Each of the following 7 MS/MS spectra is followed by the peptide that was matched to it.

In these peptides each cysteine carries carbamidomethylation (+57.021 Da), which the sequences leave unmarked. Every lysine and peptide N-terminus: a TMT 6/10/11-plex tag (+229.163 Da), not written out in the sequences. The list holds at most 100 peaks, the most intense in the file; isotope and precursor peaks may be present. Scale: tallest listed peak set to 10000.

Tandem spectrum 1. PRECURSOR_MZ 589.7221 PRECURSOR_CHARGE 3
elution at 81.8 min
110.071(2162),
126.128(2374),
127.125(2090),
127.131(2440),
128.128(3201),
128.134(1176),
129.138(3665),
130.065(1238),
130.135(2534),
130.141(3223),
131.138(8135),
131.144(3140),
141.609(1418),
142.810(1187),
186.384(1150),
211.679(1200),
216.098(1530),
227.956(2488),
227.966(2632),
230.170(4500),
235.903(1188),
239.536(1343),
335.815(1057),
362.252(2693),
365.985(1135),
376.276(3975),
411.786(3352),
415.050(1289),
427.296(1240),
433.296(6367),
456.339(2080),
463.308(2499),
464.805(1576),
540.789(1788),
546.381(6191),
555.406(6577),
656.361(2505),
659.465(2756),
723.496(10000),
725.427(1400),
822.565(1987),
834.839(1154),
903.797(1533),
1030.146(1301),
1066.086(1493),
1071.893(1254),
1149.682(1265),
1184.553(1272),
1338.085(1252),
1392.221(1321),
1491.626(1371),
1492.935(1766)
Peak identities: 376.28 (y1 +K); 433.30 (y2 +G); 546.38 (y3 +I); 659.47 (y4 +I); 456.34 (b2 +IL); 555.41 (b3 +V); 723.50 (b5 +PA); 822.57 (b6 +V); 216.10 (int ASG); 230.17 (cleaved tag); 126.13 (reporter ion); 127.13 (reporter ion); 127.13 (reporter ion); 128.13 (reporter ion); 128.13 (reporter ion); 129.14 (reporter ion); 130.14 (reporter ion); 130.14 (reporter ion); 131.14 (reporter ion); 131.14 (reporter ion)
Potential peptides:
1. ILVPAVASGAIIGK - high
Mods: only the fixed ones
Formula: C77[13C]8H149N17[15N]2O20
Precursor error: +0.5 ppm
Backbone bonds with an ion: 8 of 13
Precursor neutral mass: 1766.144 Da

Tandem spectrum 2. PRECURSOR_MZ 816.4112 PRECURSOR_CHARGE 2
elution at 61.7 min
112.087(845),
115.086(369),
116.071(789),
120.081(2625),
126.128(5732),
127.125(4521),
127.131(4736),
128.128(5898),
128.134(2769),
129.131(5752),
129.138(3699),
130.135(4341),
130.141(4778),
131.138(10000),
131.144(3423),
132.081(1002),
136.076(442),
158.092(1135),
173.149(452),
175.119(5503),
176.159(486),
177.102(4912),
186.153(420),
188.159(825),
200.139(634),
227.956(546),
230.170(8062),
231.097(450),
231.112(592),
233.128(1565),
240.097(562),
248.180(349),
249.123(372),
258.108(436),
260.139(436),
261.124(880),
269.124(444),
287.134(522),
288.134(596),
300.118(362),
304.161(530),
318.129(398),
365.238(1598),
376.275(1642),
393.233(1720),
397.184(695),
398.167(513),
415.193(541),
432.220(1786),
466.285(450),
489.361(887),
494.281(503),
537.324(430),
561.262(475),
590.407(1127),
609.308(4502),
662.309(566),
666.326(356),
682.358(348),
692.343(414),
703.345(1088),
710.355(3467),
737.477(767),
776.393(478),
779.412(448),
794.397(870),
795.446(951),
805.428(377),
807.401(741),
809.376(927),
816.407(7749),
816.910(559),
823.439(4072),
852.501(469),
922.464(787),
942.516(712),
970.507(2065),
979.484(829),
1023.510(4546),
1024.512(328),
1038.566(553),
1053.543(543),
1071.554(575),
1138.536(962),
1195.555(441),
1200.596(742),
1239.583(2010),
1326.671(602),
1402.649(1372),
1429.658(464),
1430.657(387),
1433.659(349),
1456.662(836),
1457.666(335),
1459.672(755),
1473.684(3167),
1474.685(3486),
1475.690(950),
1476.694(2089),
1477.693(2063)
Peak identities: 175.12 (y1 +R); 304.16 (y2 +E); 432.22 (y3 +Q); 561.26 (y4 +E); 662.31 (y5 +T); 809.38 (y6 +F); 922.46 (y7 +L); 1023.51 (y8 +T); 1138.54 (y9 +D); 1239.58 (y10 +T); 393.23 (b1 +Y); 494.28 (b2 +T); 609.31 (b3 +D); 710.36 (b4 +T); 823.44 (b5 +L); 970.51 (b6 +F); 1071.55 (b7 +T); 1200.60 (b8 +E); 158.09 (y1-NH3); 287.13 (y2-NH3); 415.19 (y3-NH3); 692.34 (b4-H2O); 805.43 (b5-H2O); 1053.54 (b7-H2O); 365.24 (a1); 466.29 (a2); 682.36 (a4); 795.45 (a5); 942.52 (a6); 807.40 (prec-H2O++); 816.41 (prec++); 231.10 (int TE); 231.11 (int FT-H2O); 240.10 (int EQ-H2O); 249.12 (int FT); 258.11 (int EQ); 300.12 (int TDT-H2O); 318.13 (int TDT); 112.09 (imm(R-NH3)); 120.08 (imm(F)); 136.08 (imm(Y)); 230.17 (cleaved tag); 126.13 (reporter ion); 127.13 (reporter ion); 127.13 (reporter ion); 128.13 (reporter ion); 128.13 (reporter ion); 129.13 (reporter ion); 129.14 (reporter ion); 130.14 (reporter ion); 130.14 (reporter ion); 131.14 (reporter ion); 131.14 (reporter ion); 816.91 (prec++ 13C); 1024.51 (y8 13C)
Potential peptides:
1. YTDTLFTEQER - high
Mods: only the fixed ones
Formula: C69[13C]4H111N16[15N]O25
Precursor error: +2.3 ppm
Backbone bonds with an ion: 10 of 10
Precursor neutral mass: 1630.808 Da

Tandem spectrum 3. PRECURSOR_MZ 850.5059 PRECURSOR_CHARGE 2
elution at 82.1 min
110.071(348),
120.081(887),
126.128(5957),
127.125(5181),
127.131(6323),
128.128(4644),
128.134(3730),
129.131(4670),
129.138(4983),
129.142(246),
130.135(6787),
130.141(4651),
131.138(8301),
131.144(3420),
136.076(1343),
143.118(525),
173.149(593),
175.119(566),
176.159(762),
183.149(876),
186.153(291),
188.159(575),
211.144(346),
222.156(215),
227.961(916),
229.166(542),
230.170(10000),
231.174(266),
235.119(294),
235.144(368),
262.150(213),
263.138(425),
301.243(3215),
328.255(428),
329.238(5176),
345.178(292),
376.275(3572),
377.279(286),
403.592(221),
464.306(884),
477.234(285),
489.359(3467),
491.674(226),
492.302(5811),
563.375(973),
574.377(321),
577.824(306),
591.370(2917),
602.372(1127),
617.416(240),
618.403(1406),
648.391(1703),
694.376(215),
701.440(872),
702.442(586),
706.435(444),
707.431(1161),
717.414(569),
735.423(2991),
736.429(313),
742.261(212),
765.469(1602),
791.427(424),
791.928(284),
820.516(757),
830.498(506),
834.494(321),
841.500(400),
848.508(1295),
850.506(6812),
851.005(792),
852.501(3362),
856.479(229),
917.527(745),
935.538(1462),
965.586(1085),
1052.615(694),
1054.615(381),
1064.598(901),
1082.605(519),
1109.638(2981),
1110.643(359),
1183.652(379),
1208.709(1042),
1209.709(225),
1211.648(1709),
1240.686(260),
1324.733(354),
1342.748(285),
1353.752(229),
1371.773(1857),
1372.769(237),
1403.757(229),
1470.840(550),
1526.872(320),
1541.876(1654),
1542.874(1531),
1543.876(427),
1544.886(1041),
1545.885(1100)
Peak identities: 376.28 (y1 +K); 489.36 (y2 +L); 618.40 (y3 +E); 765.47 (y4 +F); 852.50 (y5 +S); 965.59 (y6 +I); 1052.62 (y7 +S); 1109.64 (y8 +G); 1208.71 (y9 +V); 1371.77 (y10 +Y); 329.24 (b1 +V); 492.30 (b2 +Y); 591.37 (b3 +V); 648.39 (b4 +G); 735.42 (b5 +S); 848.51 (b6 +I); 935.54 (b7 +S); 1082.61 (b8 +F); 1211.65 (b9 +E); 1324.73 (b10 +L); 834.49 (y5-H2O); 1353.75 (y10-H2O); 717.41 (b5-H2O); 830.50 (b6-H2O); 917.53 (b7-H2O); 1064.60 (b8-H2O); 301.24 (a1); 464.31 (a2); 563.38 (a3); 707.43 (a5); 820.52 (a6); 1054.62 (a8); 1183.65 (a9); 841.50 (prec-H2O++); 850.51 (prec++); 235.14 (int YV-CO); 263.14 (int YV); 345.18 (int GSIS); 477.23 (int ISFE); 120.08 (imm(F)); 136.08 (imm(Y)); 230.17 (cleaved tag); 126.13 (reporter ion); 127.13 (reporter ion); 127.13 (reporter ion); 128.13 (reporter ion); 128.13 (reporter ion); 129.13 (reporter ion); 129.14 (reporter ion); 129.14 (reporter ion); 130.14 (reporter ion); 130.14 (reporter ion); 131.14 (reporter ion); 131.14 (reporter ion); 231.17 (cleaved tag 13C); 377.28 (y1 13C); 736.43 (b5 13C); 851.01 (prec++ 13C); 1110.64 (y8 13C); 1209.71 (y9 13C); 1372.77 (y10 13C)
Potential peptides:
1. VYVGSISFELK - high
Mods: only the fixed ones
Formula: C75[13C]8H132N14[15N]2O21
Precursor error: +0.6 ppm
Backbone bonds with an ion: 10 of 10
Precursor neutral mass: 1698.997 Da

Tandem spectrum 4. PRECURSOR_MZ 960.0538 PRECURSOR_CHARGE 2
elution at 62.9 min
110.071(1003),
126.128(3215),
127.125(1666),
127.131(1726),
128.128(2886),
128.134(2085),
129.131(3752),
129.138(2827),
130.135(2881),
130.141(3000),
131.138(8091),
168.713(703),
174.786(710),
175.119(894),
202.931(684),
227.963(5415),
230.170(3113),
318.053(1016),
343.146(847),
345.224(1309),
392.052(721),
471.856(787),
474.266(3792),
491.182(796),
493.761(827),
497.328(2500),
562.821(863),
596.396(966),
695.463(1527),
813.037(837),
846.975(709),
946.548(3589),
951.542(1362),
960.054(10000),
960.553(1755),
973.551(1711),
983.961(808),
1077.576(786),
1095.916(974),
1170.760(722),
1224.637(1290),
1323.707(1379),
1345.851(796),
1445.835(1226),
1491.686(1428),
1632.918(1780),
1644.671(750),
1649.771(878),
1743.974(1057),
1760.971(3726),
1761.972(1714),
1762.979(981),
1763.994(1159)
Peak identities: 175.12 (y1 +R); 345.22 (y3 +GL); 474.27 (y4 +E); 946.55 (y6 +KD); 1224.64 (y8 +YD); 1323.71 (y9 +V); 1632.92 (y12 +PLV); 497.33 (b3 +GPL); 596.40 (b4 +V); 695.46 (b5 +V); 973.55 (b7 +YD); 1445.84 (b9 +KD); 951.54 (prec-NH3++); 960.05 (prec++); 230.17 (cleaved tag); 126.13 (reporter ion); 127.13 (reporter ion); 127.13 (reporter ion); 128.13 (reporter ion); 128.13 (reporter ion); 129.13 (reporter ion); 129.14 (reporter ion); 130.14 (reporter ion); 130.14 (reporter ion); 131.14 (reporter ion); 960.55 (prec++ 13C)
Potential peptides:
1. GPLVVYDKDEGLR - high
Mods: only the fixed ones
Formula: C81[13C]8H145N19[15N]2O25
Precursor error: +0.0 ppm
Backbone bonds with an ion: 8 of 12
Precursor neutral mass: 1918.093 Da

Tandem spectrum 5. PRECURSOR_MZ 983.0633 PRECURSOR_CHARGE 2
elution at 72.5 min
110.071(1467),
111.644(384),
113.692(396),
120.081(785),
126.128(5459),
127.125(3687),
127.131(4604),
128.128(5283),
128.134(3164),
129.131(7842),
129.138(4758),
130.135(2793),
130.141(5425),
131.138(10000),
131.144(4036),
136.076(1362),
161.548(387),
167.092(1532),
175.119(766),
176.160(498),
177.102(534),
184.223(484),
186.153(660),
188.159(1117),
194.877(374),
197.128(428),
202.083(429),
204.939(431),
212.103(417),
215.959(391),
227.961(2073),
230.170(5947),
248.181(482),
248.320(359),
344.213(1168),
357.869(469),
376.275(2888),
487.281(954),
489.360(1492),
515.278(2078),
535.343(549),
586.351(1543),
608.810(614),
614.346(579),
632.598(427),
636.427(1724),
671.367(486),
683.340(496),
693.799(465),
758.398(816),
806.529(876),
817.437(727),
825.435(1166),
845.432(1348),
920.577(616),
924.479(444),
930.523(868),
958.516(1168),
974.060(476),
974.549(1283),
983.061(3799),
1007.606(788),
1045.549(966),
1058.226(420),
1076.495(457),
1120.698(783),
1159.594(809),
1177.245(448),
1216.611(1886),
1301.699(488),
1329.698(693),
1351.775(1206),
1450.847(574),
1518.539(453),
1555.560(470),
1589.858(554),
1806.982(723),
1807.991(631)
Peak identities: 376.28 (y1 +K); 489.36 (y2 +L); 636.43 (y3 +F); 806.53 (y5 +GI); 920.58 (y6 +N); 1007.61 (y7 +S); 1120.70 (y8 +L); 1351.78 (y11 +GSS); 1450.85 (y12 +V); 344.21 (b1 +N); 515.28 (b3 +GN); 614.35 (b4 +V); 671.37 (b5 +G); 758.40 (b6 +S); 845.43 (b7 +S); 958.52 (b8 +L); 1045.55 (b9 +S); 1159.59 (b10 +N); 1216.61 (b11 +G); 1329.70 (b12 +I); 1589.86 (b14 +FL); 487.28 (a3); 586.35 (a4); 817.44 (a7); 930.52 (a8); 1301.70 (a12); 974.06 (prec-H2O++); 974.55 (prec-NH3++); 983.06 (prec++); 202.08 (int SN); 120.08 (imm(F)); 230.17 (cleaved tag); 126.13 (reporter ion); 127.13 (reporter ion); 127.13 (reporter ion); 128.13 (reporter ion); 128.13 (reporter ion); 129.13 (reporter ion); 129.14 (reporter ion); 130.14 (reporter ion); 130.14 (reporter ion); 131.14 (reporter ion); 131.14 (reporter ion)
Potential peptides:
1. NGNVGSSLSNGIFLK - high
Mods: only the fixed ones
Formula: C81[13C]8H147N21[15N]2O26
Precursor error: +1.2 ppm
Backbone bonds with an ion: 13 of 14
Precursor neutral mass: 1964.112 Da

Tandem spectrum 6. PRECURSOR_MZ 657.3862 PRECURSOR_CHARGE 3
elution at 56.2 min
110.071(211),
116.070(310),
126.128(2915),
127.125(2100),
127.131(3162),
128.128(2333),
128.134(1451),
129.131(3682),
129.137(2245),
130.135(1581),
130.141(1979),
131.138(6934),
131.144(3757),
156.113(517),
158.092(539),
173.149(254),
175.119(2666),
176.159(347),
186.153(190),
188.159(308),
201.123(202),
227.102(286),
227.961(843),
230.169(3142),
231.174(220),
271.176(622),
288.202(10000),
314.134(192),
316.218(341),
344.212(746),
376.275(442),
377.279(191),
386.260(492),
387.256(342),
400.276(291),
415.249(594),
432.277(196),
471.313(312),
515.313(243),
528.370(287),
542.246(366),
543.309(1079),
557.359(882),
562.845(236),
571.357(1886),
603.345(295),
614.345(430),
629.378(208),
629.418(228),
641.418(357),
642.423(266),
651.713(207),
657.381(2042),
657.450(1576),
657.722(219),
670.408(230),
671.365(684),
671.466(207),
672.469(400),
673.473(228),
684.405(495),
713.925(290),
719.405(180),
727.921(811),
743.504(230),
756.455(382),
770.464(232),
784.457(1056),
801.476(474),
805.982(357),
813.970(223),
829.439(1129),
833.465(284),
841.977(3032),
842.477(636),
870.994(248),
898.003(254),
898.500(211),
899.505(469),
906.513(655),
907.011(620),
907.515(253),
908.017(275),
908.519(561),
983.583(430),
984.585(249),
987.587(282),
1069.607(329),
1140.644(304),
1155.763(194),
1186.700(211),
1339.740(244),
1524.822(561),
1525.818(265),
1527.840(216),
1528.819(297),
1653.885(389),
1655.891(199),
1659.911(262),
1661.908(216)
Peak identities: 175.12 (y1 +R); 288.20 (y2 +I); 603.35 (y5 +SID); 829.44 (y7 +PE); 1186.70 (y8 +K); 813.97 (y13++); 344.21 (b1 +N); 415.25 (b2 +A); 543.31 (b3 +Q); 614.35 (b4 +A); 671.37 (b5 +G); 784.46 (b6 +L); 571.36 (b7++ +K); 684.41 (b9++ +PE); 727.92 (b10++ +S); 841.98 (b12++ +ID); 158.09 (y1-NH3); 271.18 (y2-NH3); 562.85 (b7-NH3++); 719.41 (b10-NH3++); 833.47 (b12-NH3++); 316.22 (a1); 387.26 (a2); 515.31 (a3); 756.46 (a6); 651.71 (prec-NH3+++); 657.38 (prec+++); 201.12 (int SI); 227.10 (int PE); 314.13 (int PES); 528.37 (int GLK); 542.25 (int PESID); 230.17 (cleaved tag); 126.13 (reporter ion); 127.13 (reporter ion); 127.13 (reporter ion); 128.13 (reporter ion); 128.13 (reporter ion); 129.13 (reporter ion); 129.14 (reporter ion); 130.14 (reporter ion); 130.14 (reporter ion); 131.14 (reporter ion); 131.14 (reporter ion); 231.17 (cleaved tag 13C); 657.72 (prec+++ 13C); 842.48 (b12++ 13C)
Potential peptides:
1. NAQAGLKPESIDIR - high
Mods: only the fixed ones
Formula: C80[13C]8H150N22[15N]2O26
Precursor error: +0.3 ppm
Backbone bonds with an ion: 11 of 13
Precursor neutral mass: 1969.137 Da

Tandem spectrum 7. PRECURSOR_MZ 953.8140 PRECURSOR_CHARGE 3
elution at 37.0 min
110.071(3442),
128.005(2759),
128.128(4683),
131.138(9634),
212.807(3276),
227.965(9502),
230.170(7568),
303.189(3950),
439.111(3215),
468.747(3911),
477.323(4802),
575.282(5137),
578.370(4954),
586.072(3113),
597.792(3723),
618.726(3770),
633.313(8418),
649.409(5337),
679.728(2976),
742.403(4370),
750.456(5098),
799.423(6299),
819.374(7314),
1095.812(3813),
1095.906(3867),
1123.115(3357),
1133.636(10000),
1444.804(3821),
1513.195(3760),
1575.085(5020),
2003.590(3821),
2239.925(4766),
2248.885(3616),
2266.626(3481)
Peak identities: 477.32 (y2 +TK); 578.37 (y3 +T); 649.41 (y4 +A); 750.46 (y5 +T); 1133.64 (y9); 742.40 (b6); 799.42 (b7 +G); 468.75 (b8++ +H); 597.79 (b11++ +GSN); 633.31 (b12++ +A); 819.37 (b16-H2O++); 110.07 (imm(H)); 230.17 (cleaved tag); 128.13 (reporter ion); 131.14 (reporter ion)
Potential peptides:
1. AANNAAGHGSNATDSSAPNATTATTK - fairly high
Mods: only the fixed ones
Formula: C110[13C]8H193N35[15N]2O45
Precursor error: +1.4 ppm
Backbone bonds with an ion: 10 of 25
Precursor neutral mass: 2858.420 Da

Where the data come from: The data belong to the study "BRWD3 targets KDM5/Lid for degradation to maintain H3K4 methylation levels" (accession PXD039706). This sample is of Drosophila melanogaster origin. Conditions of this sample: material: embryos; time: 18-24 h after egg laying; extract: anti-HA immunoprecipitation; mixed conditions: BRWD3-HA IP and Oregon-R control IP, 3 replicates each. Digestion protease: trypsin. The peptide ions were fragmented by HCD; the mass spectrometer was Orbitrap Fusion.